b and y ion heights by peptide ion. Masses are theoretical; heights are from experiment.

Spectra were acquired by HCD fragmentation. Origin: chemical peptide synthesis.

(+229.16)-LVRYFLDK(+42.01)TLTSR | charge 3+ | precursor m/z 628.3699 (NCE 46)
	175.119 (87) "y1"
	262.151 (17) "y2"
	299.716 (35) "b3^2+"
	343.254 (78) "b1"
	363.199 (22) "y3"
	442.323 (44) "b2"
	454.781 (10) "b5^2+"
	476.283 (19) "y4"
	511.323 (7) "b6^2+"
	568.837 (100) "b7^2+"
	577.330 (72) "y5"
	653.890 (18) "b8^2+"
	704.414 (11) "b9^2+"
	747.436 (65) "y6"
	862.463 (31) "y7"
	908.556 (9) "b5"
	975.547 (7) "y8"
	1122.615 (13) "y9"
	1136.667 (21) "b7"
	1285.679 (8) "y10"

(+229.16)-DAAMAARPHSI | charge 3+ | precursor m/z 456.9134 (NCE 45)
	110.071 (53) "immonium H"
	132.102 (21) "y1"
	219.134 (13) "y2"
	345.197 (54) "b1"
	356.193 (5) "y3"
	416.234 (91) "b2"
	453.246 (6) "y4"
	458.747 (22) "b7^2+"
	487.271 (100) "b3"
	507.274 (15) "b8^2+"
	575.803 (5) "b9^2+"
	609.347 (2) "y5"
	618.312 (24) "b4"
	619.319 (8) "b10^2+"
	680.384 (6) "y6"
	689.349 (14) "b5"
	751.421 (8) "y7"
	760.386 (6) "b6"
	882.461 (2) "y8"

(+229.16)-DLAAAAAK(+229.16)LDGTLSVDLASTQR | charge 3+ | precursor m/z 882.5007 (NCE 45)
	175.119 (42) "y1"
	303.178 (7) "y2"
	345.197 (100) "b1"
	404.225 (5) "y3"
	458.281 (45) "b2"
	491.257 (6) "y4"
	529.318 (55) "b3"
	562.294 (10) "y5"
	585.866 (16) "b8^2+"
	600.355 (56) "b4"
	642.408 (9) "b9^2+"
	671.393 (45) "b5"
	675.378 (77) "y6"
	699.922 (25) "b10^2+"
	728.432 (12) "b11^2+"
	742.430 (30) "b6"
	778.956 (11) "b12^2+"
	790.405 (9) "y7"
	813.467 (17) "b7"
	835.498 (4) "b13^2+"
	879.014 (3) "b14^2+"
	889.474 (4) "y8"
	952.536 (2) "y16^2+"
	976.506 (10) "y9"
	986.062 (9) "b16^2+"
	1089.590 (6) "y10"
	1247.659 (38) "y12"
	1362.686 (7) "y13"
	1475.770 (5) "y14"

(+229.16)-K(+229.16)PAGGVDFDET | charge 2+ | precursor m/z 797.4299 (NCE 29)
	249.108 (1) "y2"
	435.284 (2) "b5^2+"
	484.818 (9) "b6^2+"
	511.203 (1) "y4"
	542.332 (73) "b7^2+"
	587.428 (25) "b1"
	615.866 (19) "b8^2+"
	673.379 (100) "b9^2+"
	737.901 (85) "b10^2+"
	755.518 (3) "b3"
	812.539 (1) "b4"
	869.561 (1) "b5"
	968.629 (4) "b6"
	1007.432 (15) "y10"
	1083.656 (5) "b7"
	1230.725 (2) "b8"
	1345.752 (4) "b9"

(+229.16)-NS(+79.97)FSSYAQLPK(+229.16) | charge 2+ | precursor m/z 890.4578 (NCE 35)
	344.213 (15) "b1"
	376.276 (23) "y1"
	473.328 (100) "y2"
	511.211 (3) "b2"
	586.413 (14) "y3"
	714.471 (4) "y4"
	785.508 (7) "y5"
	948.572 (3) "y6"
	1035.604 (2) "y7"
	1066.444 (3) "b7"
	1122.636 (3) "y8"
	1194.503 (4) "b8"
	1269.704 (3) "y9"
	1307.587 (2) "b9"

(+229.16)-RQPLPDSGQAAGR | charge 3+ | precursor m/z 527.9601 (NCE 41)
	175.119 (27) "y1"
	193.639 (14) "b1^2+"
	232.140 (5) "y2"
	257.669 (23) "b2^2+"
	303.178 (8) "y3"
	306.195 (29) "b3^2+"
	362.737 (20) "b4^2+"
	374.215 (18) "y4"
	386.271 (22) "b1"
	411.263 (5) "b5^2+"
	429.707 (7) "y9^2+"
	468.777 (58) "b6^2+"
	502.273 (7) "y5"
	512.293 (5) "b7^2+"
	514.330 (5) "b2"
	540.804 (16) "b8^2+"
	559.295 (17) "y6"
	604.833 (40) "b9^2+"
	611.383 (5) "b3"
	640.351 (15) "b10^2+"
	646.327 (100) "y7"
	675.870 (3) "b11^2+"
	704.381 (5) "b12^2+"
	724.467 (10) "b4"
	761.354 (29) "y8"
	858.406 (83) "y9"
	936.546 (3) "b6"
	971.490 (3) "y10"
	1023.578 (1) "b7"
	1068.543 (12) "y11"
	1080.600 (3) "b8"
	1196.602 (1) "y12"

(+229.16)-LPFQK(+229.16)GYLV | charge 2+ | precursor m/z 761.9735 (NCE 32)
	231.170 (5) "y2"
	343.254 (100) "b1"
	394.234 (1) "y3"
	440.307 (2) "b2"
	536.850 (11) "b5^2+"
	565.360 (8) "b6^2+"
	587.375 (3) "b3"
	590.850 (14) "y8^2+"
	646.892 (37) "b7^2+"
	703.434 (33) "b8^2+"
	715.434 (4) "b4"
	808.513 (8) "y5"
	936.572 (5) "y6"
	1083.640 (3) "y7"
	1180.693 (58) "y8"

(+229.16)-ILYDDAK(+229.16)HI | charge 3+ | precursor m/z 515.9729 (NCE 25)
	132.102 (1) "y1"
	269.161 (36) "y2"
	313.713 (10) "y3^2+"
	343.254 (3) "b1"
	349.232 (47) "y4^2+"
	406.745 (60) "y5^2+"
	456.338 (4) "b2"
	464.258 (2) "y6^2+"
	545.790 (1) "y7^2+"
	602.332 (3) "y8^2+"
	619.402 (3) "b3"
	626.419 (3) "y3"
	639.379 (100) "b7^2+"
	707.908 (10) "b8^2+"
	734.429 (21) "b4"
	812.483 (1) "y5"
	849.456 (17) "b5"
	920.493 (2) "b6"

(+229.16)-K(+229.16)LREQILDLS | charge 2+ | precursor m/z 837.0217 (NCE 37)
	219.134 (2) "y2"
	557.361 (11) "b5^2+"
	587.428 (5) "b1"
	613.903 (8) "b6^2+"
	670.445 (10) "b7^2+"
	700.512 (2) "b2"
	727.958 (100) "b8^2+"
	784.500 (6) "b9^2+"
	1086.615 (1) "y9"
	1226.798 (2) "b6"
	1454.910 (1) "b8"

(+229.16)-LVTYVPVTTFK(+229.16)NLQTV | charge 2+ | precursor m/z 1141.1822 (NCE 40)
	343.254 (100) "b1"
	442.323 (69) "b2"
	543.370 (96) "b3"
	706.434 (72) "b4"
	805.502 (46) "b5"
	854.526 (2) "b11^2+"
	902.555 (3) "b6"
	911.548 (4) "b12^2+"
	931.577 (7) "y6"
	1001.623 (3) "b7"
	1032.119 (2) "b14^2+"
	1078.646 (5) "y7"
	1102.671 (6) "b8"
	1179.693 (4) "y8"
	1280.741 (3) "y9"
	1476.862 (10) "y11"

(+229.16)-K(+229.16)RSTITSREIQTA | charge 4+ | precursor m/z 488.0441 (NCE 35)
	191.103 (26) "y2"
	248.515 (2) "b2^3+"
	277.525 (1) "b3^3+"
	311.208 (4) "b4^3+"
	348.903 (1) "b5^3+"
	372.268 (3) "b2^2+"
	382.585 (2) "b6^3+"
	463.629 (9) "b8^3+"
	506.644 (42) "b9^3+"
	544.338 (42) "b10^3+"
	587.025 (100) "b11^3+"
	620.707 (14) "b12^3+"
	816.004 (1) "b10^2+"